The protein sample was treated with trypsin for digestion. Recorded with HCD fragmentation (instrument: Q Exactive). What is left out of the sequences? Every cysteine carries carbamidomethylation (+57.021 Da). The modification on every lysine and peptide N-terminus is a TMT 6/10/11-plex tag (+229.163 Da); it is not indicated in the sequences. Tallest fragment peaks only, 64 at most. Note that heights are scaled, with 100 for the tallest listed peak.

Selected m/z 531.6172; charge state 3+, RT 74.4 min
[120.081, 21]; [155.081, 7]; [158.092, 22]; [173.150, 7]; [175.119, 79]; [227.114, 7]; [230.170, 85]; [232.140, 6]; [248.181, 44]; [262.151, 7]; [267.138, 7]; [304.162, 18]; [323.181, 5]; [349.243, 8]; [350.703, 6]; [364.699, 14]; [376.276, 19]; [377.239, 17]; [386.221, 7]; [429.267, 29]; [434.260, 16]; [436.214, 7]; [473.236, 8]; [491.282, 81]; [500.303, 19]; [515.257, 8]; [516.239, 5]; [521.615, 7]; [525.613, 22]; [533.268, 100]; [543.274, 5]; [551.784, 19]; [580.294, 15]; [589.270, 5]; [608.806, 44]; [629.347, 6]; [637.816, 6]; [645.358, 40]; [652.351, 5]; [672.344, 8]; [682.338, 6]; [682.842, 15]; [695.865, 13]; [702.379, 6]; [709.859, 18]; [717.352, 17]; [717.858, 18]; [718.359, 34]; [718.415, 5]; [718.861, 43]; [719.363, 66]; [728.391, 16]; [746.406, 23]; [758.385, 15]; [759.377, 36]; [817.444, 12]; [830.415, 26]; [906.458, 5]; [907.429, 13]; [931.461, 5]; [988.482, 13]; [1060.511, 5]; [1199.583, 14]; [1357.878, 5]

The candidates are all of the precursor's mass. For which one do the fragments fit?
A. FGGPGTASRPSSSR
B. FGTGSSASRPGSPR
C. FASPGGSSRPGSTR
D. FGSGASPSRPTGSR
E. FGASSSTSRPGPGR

Choose A, FGGPGTASRPSSSR. How many b and y ions does each candidate match? 15 for A, 6 for B, 5 for C, 7 for D and 8 for E.

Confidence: very high
Interpreted peaks: [(120.081, "imm(F)"), (155.081, "int. GP"), (158.092, "y1-NH3"), (175.119, "y1"), (230.170, "tag ion"), (262.151, "y2"), (267.138, "y5++"), (349.243, "a1"), (377.239, "b1"), (434.260, "b2"), (436.214, "y4"), (491.282, "b3"), (515.257, "y5-H2O"), (516.239, "y5-NH3"), (525.613, "parent-H2O+++"), (533.268, "y5"), (543.274, "y11-NH3++"), (551.784, "y11++"), (580.294, "y12++"), (608.806, "y13++"), (645.358, "b5"), (672.344, "y6-NH3"), (709.859, "b13++"), (728.391, "b6-H2O"), (746.406, "b6"), (758.385, "y7-H2O"), (759.377, "y7-NH3"), (817.444, "b7"), (830.415, "y8-NH3"), (931.461, "y9-NH3"), (988.482, "y10-NH3"), (1199.583, "y13-NH3")]